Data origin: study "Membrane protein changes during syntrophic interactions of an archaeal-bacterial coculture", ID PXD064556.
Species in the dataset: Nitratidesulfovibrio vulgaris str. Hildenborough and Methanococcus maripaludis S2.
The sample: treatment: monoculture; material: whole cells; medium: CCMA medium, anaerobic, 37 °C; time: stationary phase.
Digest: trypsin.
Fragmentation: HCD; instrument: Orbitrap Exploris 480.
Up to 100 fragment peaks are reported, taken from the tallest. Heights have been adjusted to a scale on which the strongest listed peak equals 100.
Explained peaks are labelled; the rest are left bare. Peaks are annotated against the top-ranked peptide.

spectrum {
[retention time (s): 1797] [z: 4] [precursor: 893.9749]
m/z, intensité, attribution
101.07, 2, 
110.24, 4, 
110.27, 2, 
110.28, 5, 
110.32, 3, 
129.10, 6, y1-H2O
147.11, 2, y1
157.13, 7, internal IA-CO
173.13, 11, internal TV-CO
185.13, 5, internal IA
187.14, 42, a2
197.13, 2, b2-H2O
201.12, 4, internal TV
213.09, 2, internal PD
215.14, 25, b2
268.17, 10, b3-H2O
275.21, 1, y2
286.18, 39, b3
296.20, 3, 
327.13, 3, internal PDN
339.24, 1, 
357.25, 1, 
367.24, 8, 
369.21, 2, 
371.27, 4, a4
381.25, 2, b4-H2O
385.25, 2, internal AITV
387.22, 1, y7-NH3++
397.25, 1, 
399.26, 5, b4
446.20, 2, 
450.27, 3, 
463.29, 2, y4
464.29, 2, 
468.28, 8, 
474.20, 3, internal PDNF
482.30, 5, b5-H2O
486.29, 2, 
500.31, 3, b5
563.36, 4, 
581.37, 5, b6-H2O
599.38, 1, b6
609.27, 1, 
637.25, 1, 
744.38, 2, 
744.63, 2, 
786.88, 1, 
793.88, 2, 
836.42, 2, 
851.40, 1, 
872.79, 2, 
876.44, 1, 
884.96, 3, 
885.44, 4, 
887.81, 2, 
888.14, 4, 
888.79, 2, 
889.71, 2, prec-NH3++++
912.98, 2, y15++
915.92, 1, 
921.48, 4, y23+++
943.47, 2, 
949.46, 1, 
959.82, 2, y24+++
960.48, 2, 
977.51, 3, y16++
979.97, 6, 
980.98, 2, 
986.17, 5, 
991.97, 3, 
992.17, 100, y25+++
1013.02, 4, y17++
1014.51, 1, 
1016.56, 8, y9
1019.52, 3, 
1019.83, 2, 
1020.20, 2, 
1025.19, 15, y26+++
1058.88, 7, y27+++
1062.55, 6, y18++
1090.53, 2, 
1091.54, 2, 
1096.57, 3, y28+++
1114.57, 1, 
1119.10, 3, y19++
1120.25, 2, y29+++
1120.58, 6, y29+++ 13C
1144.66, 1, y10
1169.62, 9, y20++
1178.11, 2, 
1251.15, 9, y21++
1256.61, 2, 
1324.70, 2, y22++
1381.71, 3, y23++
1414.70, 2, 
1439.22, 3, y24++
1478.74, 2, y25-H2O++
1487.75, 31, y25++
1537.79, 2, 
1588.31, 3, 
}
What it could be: {"TIAITVPDNFYTIVAERHEEEKPEEVVSTKK": "99%"}
Share of listed intensity explained: 76%; From protein: Alanine--tRNA ligase (alaS, P61710); Protein positions: 463-493; Species: Methanococcus maripaludis; Neutral mass: 3571.870 Da; Order not shown by the fragments: T1-I2, R17-E21, P23-V27, S28-T29